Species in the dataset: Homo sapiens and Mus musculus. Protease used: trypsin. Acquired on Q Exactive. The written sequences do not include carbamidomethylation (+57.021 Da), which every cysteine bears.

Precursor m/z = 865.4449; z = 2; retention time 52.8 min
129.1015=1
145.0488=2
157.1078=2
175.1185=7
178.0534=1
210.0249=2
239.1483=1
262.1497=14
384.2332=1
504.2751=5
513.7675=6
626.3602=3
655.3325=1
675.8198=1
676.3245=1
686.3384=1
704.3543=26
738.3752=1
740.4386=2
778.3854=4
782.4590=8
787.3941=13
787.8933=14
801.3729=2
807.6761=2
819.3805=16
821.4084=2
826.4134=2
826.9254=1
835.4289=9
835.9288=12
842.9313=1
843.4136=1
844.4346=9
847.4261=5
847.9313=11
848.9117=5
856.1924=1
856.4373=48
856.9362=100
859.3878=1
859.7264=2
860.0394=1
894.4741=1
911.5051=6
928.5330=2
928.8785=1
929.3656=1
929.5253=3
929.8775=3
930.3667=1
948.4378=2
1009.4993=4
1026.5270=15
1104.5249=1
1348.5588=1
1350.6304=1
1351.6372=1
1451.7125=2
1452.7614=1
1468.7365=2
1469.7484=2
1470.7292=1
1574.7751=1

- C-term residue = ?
  Residue: arginine (R).

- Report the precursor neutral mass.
  Computed: 1728.875 Da. Method: (m/z − 1.00728) × 2.

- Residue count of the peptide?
  It has 14 residues.

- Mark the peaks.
  y1-H2O 157.1078 | y1 175.1185 | b2-NH3 239.1483 | y2 262.1497 | b3 384.2332 | y4 504.2751 | b8 2+ 513.7675 | b5 626.3602 | y6-H2O 686.3384 | y6 704.3543 | b13 2+ 778.3854 | b6 782.4590 | y7-H2O 801.3729 | y7 819.3805 | precursor-H2O 2+ 856.4373 | b7-NH3 894.4741 | b7 911.5051 | b8-NH3 1009.4993 | b8 1026.5270 | y9 1104.5249 | b12-NH3 1451.7125 | b12 1468.7365 | b12 M+1 1469.7484

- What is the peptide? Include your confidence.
  VRQLEREN[+0.9840]AELESR
Match probability: 0.99

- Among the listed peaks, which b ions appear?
  b3, b5, b6, b7, b8, b12 and b13.

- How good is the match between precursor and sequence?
  Error -0.1 ppm vs. calculated m/z 865.4450.

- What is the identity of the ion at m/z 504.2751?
  m/z 504.2751 is labelled y4, which refers to the last 4 residues (LESR), charge 1+.